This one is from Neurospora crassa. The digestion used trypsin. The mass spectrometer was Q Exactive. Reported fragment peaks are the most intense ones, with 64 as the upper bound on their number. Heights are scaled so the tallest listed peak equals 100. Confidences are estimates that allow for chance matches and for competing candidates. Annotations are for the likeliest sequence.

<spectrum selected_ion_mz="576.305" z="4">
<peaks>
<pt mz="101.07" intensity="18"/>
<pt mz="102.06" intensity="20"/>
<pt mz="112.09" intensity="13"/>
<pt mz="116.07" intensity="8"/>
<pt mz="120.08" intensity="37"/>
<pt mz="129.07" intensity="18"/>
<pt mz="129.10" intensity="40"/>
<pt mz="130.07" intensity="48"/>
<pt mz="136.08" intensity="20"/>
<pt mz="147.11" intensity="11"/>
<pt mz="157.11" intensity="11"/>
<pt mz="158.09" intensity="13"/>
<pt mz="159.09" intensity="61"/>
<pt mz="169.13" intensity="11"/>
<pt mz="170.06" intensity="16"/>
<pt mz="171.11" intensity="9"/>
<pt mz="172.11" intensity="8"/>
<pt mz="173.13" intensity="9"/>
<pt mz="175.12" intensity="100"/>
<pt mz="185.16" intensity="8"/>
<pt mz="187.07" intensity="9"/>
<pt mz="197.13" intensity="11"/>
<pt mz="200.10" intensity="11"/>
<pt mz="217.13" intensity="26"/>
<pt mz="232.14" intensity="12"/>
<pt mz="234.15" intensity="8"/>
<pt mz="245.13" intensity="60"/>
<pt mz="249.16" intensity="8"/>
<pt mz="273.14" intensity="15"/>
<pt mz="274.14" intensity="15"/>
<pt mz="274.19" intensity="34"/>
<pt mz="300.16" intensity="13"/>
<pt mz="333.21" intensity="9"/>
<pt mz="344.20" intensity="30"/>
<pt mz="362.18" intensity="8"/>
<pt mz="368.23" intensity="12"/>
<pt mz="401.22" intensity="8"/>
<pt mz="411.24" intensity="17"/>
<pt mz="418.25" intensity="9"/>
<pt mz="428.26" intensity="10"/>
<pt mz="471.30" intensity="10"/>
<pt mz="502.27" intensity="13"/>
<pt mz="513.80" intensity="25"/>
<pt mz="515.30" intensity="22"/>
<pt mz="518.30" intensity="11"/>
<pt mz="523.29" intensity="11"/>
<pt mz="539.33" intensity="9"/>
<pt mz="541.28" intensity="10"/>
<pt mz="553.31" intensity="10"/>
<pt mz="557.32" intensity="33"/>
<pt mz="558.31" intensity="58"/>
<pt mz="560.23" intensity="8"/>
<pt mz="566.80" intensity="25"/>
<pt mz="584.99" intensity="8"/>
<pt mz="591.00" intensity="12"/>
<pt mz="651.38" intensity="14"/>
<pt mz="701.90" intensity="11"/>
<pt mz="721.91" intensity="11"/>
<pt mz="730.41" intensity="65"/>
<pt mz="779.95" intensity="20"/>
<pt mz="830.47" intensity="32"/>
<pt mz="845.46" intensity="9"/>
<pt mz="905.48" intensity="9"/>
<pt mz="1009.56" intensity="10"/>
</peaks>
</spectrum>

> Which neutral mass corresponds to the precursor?
2301.191 Da. Working: subtract the proton mass 1.00728 from the m/z, then multiply by 4.

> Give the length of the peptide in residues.
21 residues long.

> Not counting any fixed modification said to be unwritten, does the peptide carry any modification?
No.

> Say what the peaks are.
175.12 = y1 +R; 172.11 = y3++ +PA; 539.33 = y5 +PV; 513.80 = y9++; 651.38 = y11++ +FK; 701.90 = y12++ +T; 730.41 = y13++ +G; 779.95 = y14++ +V; 830.47 = y15++ +T; 129.07 = b2 +AG; 157.11 = y1-H2O; 158.09 = y1-NH3; 1009.56 = y9-NH3; 721.91 = y13-NH3++; 101.07 = a2; 102.06 = imm. E; 112.09 = imm. R-NH3; 120.08 = imm. F; 136.08 = imm. Y; 159.09 = imm. W

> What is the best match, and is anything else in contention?
AGEWAQTVGTFKPAYRPVPAR - secure